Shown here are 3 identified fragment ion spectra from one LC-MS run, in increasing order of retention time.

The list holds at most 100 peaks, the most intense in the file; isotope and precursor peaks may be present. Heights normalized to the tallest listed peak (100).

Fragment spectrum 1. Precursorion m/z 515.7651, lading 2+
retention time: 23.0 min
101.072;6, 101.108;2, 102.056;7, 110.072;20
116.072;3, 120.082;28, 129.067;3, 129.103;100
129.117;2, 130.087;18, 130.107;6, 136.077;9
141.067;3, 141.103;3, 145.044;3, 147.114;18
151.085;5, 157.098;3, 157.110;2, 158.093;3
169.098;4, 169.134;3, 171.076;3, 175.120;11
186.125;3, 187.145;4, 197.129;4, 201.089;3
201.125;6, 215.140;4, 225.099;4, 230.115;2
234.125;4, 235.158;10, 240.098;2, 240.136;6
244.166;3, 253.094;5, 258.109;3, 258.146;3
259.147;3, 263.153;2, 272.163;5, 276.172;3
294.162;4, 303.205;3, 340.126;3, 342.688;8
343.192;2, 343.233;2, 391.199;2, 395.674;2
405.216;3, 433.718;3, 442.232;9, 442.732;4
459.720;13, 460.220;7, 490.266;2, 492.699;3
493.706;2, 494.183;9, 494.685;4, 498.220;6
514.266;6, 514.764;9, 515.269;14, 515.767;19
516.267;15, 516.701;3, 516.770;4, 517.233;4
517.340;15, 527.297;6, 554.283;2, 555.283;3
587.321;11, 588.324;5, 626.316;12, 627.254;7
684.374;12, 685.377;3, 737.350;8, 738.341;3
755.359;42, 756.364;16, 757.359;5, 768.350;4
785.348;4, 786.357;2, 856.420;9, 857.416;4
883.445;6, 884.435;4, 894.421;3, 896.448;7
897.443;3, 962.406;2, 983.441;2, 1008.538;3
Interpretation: FKEAAESVK with a sodium ion in place of a proton (+21.982 Da); the site is not settled
Match confidence: fairly high, 90%
Other candidates: n/a
Interpreted peaks:
* 101.108 = immonium K
* 102.056 = immonium E
* 120.082 = immonium F
* 129.103 = y1-18
* 130.087 = y1-17
* 130.107 = y1-18 iso1
* 147.114 = y1
* 230.115 = b4-17^2
* 276.172 = b2
* 405.216 = b3
* 433.718 = y8-17^2
* 442.232 = y8^2
* 442.732 = y8^2 iso1
* 515.767 = parent^2
* 516.267 = parent^2 iso1
* 516.770 = parent^2 iso2
* 555.283 = y5
* 626.316 = y6
* 737.350 = y7-18
* 755.359 = y7
* 756.364 = y7 iso1
* 757.359 = a7
* 785.348 = b7
* 786.357 = b7 iso1

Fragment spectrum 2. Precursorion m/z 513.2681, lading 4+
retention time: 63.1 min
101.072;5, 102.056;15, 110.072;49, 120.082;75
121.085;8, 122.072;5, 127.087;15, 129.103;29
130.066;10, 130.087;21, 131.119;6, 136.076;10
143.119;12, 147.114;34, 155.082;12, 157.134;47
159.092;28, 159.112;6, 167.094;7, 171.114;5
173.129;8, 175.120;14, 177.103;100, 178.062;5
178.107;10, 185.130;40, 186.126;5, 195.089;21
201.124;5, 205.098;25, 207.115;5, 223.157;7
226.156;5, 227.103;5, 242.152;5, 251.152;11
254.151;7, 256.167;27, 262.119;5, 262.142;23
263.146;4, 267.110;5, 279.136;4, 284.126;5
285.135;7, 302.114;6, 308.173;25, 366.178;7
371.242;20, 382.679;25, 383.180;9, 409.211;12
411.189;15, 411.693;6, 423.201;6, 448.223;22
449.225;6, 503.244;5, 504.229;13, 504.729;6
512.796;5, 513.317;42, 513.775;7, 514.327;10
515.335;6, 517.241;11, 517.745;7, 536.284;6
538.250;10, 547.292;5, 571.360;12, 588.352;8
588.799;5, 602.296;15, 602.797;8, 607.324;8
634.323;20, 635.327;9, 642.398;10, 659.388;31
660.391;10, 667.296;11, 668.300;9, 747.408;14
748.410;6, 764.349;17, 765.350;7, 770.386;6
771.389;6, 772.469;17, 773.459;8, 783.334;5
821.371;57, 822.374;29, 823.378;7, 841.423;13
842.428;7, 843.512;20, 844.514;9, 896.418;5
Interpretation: LGHLDSEGKEHVLSVWDK at M+1
Match confidence: high, 99%
Other candidates: n/a
Elemental formula: C91H141N25O29 | Theoretical neutral mass: 2048.0327 Da | Backbone bonds with an ion: 10 of 17 | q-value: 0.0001 | Order taken from the database: L1-G2, L4-D5, S6-H11
Interpreted peaks:
* 102.056 = immonium E
* 110.072 = immonium H
* 129.103 = y1-18
* 130.087 = y1-17
* 143.119 = a2
* 147.114 = y1
* 159.092 = immonium W
* 171.114 = b2
* 262.142 = y2
* 263.146 = y2 iso1
* 308.173 = b3
* 366.178 = int. HLD
* 423.201 = int. GHLD
* 448.223 = y3
* 449.225 = y3 iso1
* 536.284 = b5
* 547.292 = y4
* 602.296 = b11^2
* 602.797 = b11^2 iso1
* 634.323 = y5
* 635.327 = y5 iso1
* 747.408 = y6
* 748.410 = y6 iso1

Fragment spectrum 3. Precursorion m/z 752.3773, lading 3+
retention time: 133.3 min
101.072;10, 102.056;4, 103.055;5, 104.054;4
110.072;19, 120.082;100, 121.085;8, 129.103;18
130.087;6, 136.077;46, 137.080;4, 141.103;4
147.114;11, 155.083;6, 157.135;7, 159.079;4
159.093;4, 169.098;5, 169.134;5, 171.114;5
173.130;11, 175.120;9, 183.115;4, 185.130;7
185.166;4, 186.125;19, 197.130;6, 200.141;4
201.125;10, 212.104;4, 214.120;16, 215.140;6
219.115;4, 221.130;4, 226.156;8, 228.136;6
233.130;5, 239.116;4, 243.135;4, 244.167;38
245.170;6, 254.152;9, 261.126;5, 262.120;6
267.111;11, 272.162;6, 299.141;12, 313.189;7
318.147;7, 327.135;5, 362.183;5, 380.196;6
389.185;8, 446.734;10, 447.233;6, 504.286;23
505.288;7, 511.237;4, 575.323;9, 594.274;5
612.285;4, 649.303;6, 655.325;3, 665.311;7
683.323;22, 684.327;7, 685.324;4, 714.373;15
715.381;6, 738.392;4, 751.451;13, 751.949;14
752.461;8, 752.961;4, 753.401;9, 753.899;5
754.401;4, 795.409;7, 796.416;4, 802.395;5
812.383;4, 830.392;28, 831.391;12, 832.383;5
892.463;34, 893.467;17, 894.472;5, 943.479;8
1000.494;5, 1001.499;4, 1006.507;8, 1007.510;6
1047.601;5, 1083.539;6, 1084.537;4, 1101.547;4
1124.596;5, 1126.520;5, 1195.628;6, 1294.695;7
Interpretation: HELMTAFLGTFNPGYAPYPK at M+1
Match confidence: high, 99%
Other candidates: n/a
Elemental formula: C107H152N24O28S | Theoretical neutral mass: 2253.0929 Da | Backbone bonds with an ion: 17 of 19 | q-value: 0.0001 | Order taken from the database: H1-E2, P17-Y18
Interpreted peaks:
* 102.056 = immonium E
* 104.054 = immonium M
* 110.072 = immonium H
* 120.082 = immonium F
* 121.085 = immonium F iso1
* 129.103 = y1-18
* 130.087 = y1-17
* 136.077 = immonium Y
* 137.080 = immonium Y iso1
* 141.103 = int. AP-28
* 147.114 = y1
* 155.083 = int. PG
* 159.079 = int. GT
* 169.098 = int. AP
* 171.114 = int. LG
* 212.104 = int. NP
* 215.140 = int. EL-28
* 219.115 = int. AF
* 226.156 = y2-18
* 233.130 = int. PY-28
* 239.116 = a2
* 243.135 = int. EL
* 244.167 = y2
* 245.170 = y2 iso1
* 254.152 = int. LGT-18
* 261.126 = int. PY
* 262.120 = int. FN
* 267.111 = b2
* 272.162 = int. LGT
* 318.147 = int. PGY
* 362.183 = b3-18
* 380.196 = b3
* 389.185 = int. PGYA
* 446.734 = y8^2
* 447.233 = y8^2 iso1
* 504.286 = y4
* 505.288 = y4 iso1
* 511.237 = b4
* 575.323 = y5
* 594.274 = b5-18
* 612.285 = b5
* 649.303 = int. PGYAPY
* 655.325 = a6
* 665.311 = b6-18
* 683.323 = b6
* 684.327 = b6 iso1
* 738.392 = y6
* 795.409 = y7
* 796.416 = y7 iso1
* 802.395 = a7
* 812.383 = b7-18
* 830.392 = b7
* 831.391 = b7 iso1
* 892.463 = y8
* 893.467 = y8 iso1
* 894.472 = y8 iso2
* 943.479 = b8
* 1000.494 = b9
* 1001.499 = b9 iso1
* 1006.507 = y9
* 1007.510 = y9 iso1
* 1083.539 = b10-18
* 1084.537 = b10-18 iso1
* 1101.547 = b10

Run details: Organism of origin: Candida albicans. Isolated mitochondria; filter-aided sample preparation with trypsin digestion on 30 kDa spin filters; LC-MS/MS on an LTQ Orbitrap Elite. Digested with trypsin. The instrument in this experiment was LTQ Orbitrap Elite; ions were fragmented by HCD.